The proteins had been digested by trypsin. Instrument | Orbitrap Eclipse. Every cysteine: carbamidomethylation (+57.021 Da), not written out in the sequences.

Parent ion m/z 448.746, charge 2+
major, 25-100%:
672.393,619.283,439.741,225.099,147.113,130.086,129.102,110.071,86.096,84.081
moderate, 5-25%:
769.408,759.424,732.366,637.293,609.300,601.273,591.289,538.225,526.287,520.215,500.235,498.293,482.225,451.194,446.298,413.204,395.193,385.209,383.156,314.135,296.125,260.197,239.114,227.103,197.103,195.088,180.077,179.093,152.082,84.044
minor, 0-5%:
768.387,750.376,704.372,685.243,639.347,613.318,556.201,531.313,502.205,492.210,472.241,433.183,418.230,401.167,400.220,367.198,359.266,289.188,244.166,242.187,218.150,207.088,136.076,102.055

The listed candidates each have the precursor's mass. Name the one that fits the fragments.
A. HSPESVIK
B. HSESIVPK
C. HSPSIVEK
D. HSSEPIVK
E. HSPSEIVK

HSPESVIK, labeled A.

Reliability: 99%
Fragment ions: {"immonium E-H2O": 84.044, "immonium K-NH3": 84.081, "immonium L/I": 86.096, "immonium E": 102.055, "immonium H": 110.071, "y1-H2O": 129.102, "y1-NH3": 130.086, "y1": 147.113, "a2": 197.103, "b2-H2O": 207.088, "b2": 225.099, "int PE": 227.103, "y2-H2O": 242.187, "y2": 260.197, "int SPE-H2O": 296.125, "int SPE": 314.135, "y3": 359.266, "int SPES": 401.167, "int PESV": 413.204, "b4-H2O": 433.183, "p-H2O²⁺": 439.741, "y4": 446.298, "b4": 451.194, "b5-H2O": 520.215, "int PESVI": 526.287, "b5": 538.225, "a6": 609.300, "b6-H2O": 619.283, "b6": 637.293, "y6": 672.393, "b7-H2O": 732.366, "b7": 750.376, "y7": 759.424}